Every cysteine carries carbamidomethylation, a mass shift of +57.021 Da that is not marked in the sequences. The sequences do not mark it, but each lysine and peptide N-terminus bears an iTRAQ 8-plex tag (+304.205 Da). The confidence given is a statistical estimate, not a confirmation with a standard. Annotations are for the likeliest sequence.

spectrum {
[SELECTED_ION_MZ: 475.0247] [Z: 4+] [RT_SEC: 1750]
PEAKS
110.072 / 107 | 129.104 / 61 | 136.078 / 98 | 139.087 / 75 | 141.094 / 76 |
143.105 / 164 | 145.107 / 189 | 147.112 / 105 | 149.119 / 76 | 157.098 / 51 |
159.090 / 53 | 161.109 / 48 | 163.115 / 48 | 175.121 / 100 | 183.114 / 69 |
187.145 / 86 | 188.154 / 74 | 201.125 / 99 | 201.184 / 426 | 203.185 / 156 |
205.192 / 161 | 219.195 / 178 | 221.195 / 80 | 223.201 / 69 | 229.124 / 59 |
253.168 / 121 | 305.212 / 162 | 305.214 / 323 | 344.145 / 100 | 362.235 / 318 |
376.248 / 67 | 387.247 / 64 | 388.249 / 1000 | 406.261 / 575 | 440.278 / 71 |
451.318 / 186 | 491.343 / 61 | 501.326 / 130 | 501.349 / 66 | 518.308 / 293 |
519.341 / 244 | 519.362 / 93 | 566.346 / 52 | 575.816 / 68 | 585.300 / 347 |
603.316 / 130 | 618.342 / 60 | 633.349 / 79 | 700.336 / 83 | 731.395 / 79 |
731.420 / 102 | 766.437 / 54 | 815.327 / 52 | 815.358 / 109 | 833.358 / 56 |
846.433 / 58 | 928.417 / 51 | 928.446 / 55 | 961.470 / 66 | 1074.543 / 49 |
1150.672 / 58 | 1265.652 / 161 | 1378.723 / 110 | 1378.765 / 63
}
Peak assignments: y1 +K at 451.318, y2 +D at 566.346, y4 +AE at 766.437, y6(2+) +LR at 518.308, y7(2+) +D at 575.816, y8 +D at 1265.652, y9 +L at 1378.765, b1 +T at 406.261, b2 +I at 519.341, b2-18 at 501.326, a2 at 491.343, int(LDD) at 344.145, cleaved tag at 305.212
Sequences that fit: {"TILDDLRAEDK": 0.99}
Modified residues: only the fixed ones | Formula: C68[13C]14H141N21[15N]2O27 | Precursor mass error: -4.2 ppm | Explained intensity: 25% | Bond coverage: 8 of 10 | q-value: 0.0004 | Protein match: Inter-alpha-trypsin inhibitor heavy chain 2 (ITIH2, A0ABI7Y5K4) | Protein positions: 335-345 | Protein's organism: Felis catus

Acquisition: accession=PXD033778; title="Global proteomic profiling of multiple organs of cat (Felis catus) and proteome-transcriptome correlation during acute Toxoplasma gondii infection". Taxon: Felis catus. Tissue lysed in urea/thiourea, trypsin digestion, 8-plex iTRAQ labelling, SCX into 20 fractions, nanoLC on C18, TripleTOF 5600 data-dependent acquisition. Recorded for this sample: time: 7 days post-infection. Proteolysis: trypsin. Instrument = TripleTOF 5600.